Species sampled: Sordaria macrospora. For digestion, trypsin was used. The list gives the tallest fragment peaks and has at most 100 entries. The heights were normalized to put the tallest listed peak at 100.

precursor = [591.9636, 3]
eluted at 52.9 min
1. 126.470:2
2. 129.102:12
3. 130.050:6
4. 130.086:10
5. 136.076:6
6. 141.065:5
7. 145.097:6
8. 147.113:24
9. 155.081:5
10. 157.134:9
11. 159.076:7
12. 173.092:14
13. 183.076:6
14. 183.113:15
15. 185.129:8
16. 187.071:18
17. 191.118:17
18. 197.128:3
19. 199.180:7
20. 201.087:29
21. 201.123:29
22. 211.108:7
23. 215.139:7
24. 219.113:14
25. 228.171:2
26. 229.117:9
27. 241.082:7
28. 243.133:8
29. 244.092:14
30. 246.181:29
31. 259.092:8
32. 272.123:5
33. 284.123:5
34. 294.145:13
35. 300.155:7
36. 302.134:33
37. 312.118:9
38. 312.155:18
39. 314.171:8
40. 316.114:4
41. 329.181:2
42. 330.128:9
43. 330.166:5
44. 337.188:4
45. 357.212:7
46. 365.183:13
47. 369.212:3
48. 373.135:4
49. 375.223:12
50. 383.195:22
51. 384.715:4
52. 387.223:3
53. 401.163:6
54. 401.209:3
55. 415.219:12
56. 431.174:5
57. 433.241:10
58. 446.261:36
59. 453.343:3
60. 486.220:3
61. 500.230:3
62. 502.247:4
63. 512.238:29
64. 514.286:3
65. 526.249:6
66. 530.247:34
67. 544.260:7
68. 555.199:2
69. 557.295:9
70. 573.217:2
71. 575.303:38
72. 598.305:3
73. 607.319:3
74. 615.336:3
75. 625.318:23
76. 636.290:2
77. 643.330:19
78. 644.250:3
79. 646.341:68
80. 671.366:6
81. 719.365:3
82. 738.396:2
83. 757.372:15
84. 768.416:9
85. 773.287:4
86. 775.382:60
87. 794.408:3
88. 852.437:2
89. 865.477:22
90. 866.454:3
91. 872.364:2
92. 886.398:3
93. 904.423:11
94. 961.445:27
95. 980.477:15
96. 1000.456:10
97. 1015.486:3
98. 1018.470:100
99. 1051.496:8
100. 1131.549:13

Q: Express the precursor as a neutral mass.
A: The neutral mass is 1772.869 Da, from (m/z − 1.00728) × 3.

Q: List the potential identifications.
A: EVTAEILGGEEAEAEVK (prob. 0.99)

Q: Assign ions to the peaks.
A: y10 1018.470, y6 646.341, y7 775.382, y5 575.303, y4 446.261, b5 530.247, int. TAE 302.134, int. AE 201.087, y2 246.181, b5-18 512.238, a2 201.123, y9 961.445, y1 147.113, b6-18 625.318, b4-18 383.195, b6 643.330, int. GE 187.071, b3-18 312.155, y7-18 757.372, int. GGE 244.092, int. TA 173.092, y11 1131.549, int. TAEI 415.219, y1-18 129.102, y3 375.223, y8 904.423, y10-18 1000.456, y1-17 130.086, y5-18 557.295, b2 229.117, int. EEA-18 312.118, int. EEA 330.128, int. EI 243.133, int. AEI 314.171, int. EE 259.092, int. GE-28 159.076, int. AEV 300.155, int. EE-18 241.082, y3-18 357.212, int. EI-28 215.139, b2-18 211.108, int. TA-28 145.097, int. EAEA 401.163, int. AE-18 183.076, int. TA-18 155.081, int. AEA 272.123, b3 330.166, int. TAE-18 284.123, int. GGEE 373.135, int. GEE 316.114, a5 502.247, a6 615.336, b7-18 738.396, b9-18 852.437, y2-18 228.171